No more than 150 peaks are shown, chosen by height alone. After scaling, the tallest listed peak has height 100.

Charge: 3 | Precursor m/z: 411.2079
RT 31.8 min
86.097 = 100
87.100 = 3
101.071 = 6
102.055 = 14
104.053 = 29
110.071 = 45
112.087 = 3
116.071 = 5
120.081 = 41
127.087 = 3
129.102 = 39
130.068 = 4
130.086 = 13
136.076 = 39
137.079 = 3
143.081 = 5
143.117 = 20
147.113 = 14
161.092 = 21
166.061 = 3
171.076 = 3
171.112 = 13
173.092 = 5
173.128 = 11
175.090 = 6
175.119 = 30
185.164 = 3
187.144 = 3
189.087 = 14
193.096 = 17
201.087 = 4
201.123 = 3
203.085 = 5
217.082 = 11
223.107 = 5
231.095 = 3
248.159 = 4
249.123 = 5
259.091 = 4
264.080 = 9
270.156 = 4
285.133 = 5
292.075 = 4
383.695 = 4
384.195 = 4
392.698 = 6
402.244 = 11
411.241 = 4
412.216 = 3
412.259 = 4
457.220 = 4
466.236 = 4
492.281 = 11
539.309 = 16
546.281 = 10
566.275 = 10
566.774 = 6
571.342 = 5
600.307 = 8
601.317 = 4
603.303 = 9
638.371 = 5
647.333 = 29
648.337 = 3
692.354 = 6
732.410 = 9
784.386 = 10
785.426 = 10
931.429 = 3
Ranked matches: {"TSEEFVHINR": "99%"}
Modified residues: none
Elemental formula: C53H82N16O18
Error: +2.1 ppm
Matched intensity: 42%
Backbone bonds with an ion: 5 of 9
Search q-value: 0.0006
Protein: Lipopolysaccharide-responsive and beige-like anchor protein (LRBA, P50851)
Location: 2399-2408
Organism: Homo sapiens
Neutral mass: 1230.602 Da
Order not shown by the fragments: T1-S2, E3-F5, I8-N9
Explained peaks:
86.097  L/I immonium
87.100  L/I immonium iso1
102.055  E immonium
110.071  H immonium
112.087  R-NH3 immonium
120.081  F immonium
161.092  a2
171.076  b2-H2O
175.119  y1
189.087  b2
217.082  internal SE
231.095  internal EE-CO
259.091  internal EE
270.156  y4(2+)
402.244  y3
539.309  y4
638.371  y5

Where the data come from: Sample from Homo sapiens. Sample details: strain: M9-ENL1; material: cell lysate; extract: neutravidin pull-down with biotinylated micheliolide probe. The digesting enzyme was trypsin. Acquisition: HCD on Q Exactive Plus.